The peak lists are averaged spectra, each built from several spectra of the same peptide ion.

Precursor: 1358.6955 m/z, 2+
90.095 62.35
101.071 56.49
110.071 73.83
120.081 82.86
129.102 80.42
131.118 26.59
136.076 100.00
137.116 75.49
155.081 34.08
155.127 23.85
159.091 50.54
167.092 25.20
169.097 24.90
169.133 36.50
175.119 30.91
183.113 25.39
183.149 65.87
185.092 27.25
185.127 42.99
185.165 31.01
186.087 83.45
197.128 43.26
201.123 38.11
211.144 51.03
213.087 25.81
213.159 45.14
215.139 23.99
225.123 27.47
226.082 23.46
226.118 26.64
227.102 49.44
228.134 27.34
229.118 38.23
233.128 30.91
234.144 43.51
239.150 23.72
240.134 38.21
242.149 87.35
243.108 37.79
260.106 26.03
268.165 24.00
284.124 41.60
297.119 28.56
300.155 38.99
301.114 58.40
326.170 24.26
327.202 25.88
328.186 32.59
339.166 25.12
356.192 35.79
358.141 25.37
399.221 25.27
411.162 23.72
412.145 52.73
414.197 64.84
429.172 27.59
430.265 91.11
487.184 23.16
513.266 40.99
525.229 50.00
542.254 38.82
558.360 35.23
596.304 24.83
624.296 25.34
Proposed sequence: LQNADLVVWVGPEMEAFMQKPVSK - probable
Modifications: none
Formula: C123H194N30O35S2
Share of listed intensity explained: 39%
Bond coverage: 6 of 23
Source protein: High-affinity zinc uptake system protein ZnuA (znuA, P39172)
Protein positions: 72-95
Order not fixed by the main ion series: L1-Q2, A4-D5, L6-Q19, P21-V22, S23-K24
Fragment matches:
101.071 imm Q
120.081 imm F
129.102 y1-H2O
159.091 imm W
225.123 b2-NH3
234.144 y2
242.149 b2
284.124 int(GPE)
300.155 int(ADL)
301.114 int(NAD)
328.186 int(DLV)
339.166 b3-NH3
356.192 b3
358.141 int(PEM)
399.221 int(ADLV)
414.197 int(NADL)
429.172 int(QNAD)
430.265 y4
487.184 int(PEME)
525.229 b5-NH3
542.254 b5
558.360 y5

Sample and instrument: Sample organism: Escherichia coli. How were the ions fragmented? By HCD.